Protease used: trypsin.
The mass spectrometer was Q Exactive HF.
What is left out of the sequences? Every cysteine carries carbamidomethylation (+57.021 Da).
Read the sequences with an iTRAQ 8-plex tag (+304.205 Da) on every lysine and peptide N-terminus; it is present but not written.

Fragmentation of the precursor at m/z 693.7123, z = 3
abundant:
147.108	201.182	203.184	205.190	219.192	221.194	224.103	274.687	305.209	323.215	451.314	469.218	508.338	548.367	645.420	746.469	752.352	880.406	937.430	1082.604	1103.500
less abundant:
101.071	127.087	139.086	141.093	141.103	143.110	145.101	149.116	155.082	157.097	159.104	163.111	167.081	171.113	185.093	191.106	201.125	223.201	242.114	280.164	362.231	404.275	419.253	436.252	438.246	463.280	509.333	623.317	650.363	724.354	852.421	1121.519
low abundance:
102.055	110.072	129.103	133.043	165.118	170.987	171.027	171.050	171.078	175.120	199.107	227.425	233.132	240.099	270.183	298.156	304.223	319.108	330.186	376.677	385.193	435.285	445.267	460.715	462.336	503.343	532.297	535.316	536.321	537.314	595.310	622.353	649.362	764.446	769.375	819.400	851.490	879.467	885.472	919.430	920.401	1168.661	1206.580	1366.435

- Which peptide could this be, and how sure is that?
  GTCEQGPSIVTPPK (confidence 99%)

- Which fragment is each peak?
  - 451.314: y1
- 548.367: y2
- 274.687: y2^2+
- 645.420: y3
- 323.215: y3^2+
- 746.469: y4
- 362.231: b1
- 463.280: b2
- 623.317: b3
- 752.352: b4
- 880.406: b5
- 937.430: b6
- 1121.519: b8
- 445.267: b2-18
- 919.430: b6-18
- 920.401: b6-17
- 1103.500: b8-18
- 435.285: a2
- 595.310: a3
- 724.354: a4
- 224.103: int. GPS-18
- 242.114: int. GPS
- 101.071: Q immonium
- 102.055: E immonium
- 133.043: C(cam) immonium
- 305.209: whole tag